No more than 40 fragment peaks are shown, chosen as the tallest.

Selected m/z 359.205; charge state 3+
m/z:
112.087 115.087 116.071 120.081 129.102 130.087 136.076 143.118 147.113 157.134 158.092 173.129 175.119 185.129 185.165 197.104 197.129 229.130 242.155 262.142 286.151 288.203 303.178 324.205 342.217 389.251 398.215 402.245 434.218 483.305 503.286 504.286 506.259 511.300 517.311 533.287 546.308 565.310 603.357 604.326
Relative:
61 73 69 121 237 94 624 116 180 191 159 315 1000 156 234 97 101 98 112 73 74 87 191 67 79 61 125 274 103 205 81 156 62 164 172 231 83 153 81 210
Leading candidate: GRPSLYVQR (very high, 99%)
Formula: C47H78N16O13; Monoisotopic mass: 1074.5934 Da; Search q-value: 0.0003; Protein's organism: Homo sapiens; Neutral mass: 1074.593 Da; Stretches of unproven order: G1-S4
Peak labels:
175.119	y1
136.076	imm(Y)
402.245	y3
483.305	a5
303.178	y2
511.300	b5
158.092	y1-NH3
504.286	int(LYVQ)
565.310	y4
398.215	b4
197.104	b2-NH3
286.151	y2-NH3
112.087	imm(R-NH3)

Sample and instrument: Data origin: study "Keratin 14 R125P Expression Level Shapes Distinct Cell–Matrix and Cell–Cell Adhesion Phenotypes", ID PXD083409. Taxonomy: Homo sapiens. Experimental condition: material: integrin adhesion complexes from keratinocytes; time: 72 h culture; extract: DTBP-crosslinked integrin adhesion complex isolation, in-gel trypsin digestion. Enzyme: trypsin. Acquisition was done on Q Exactive HF.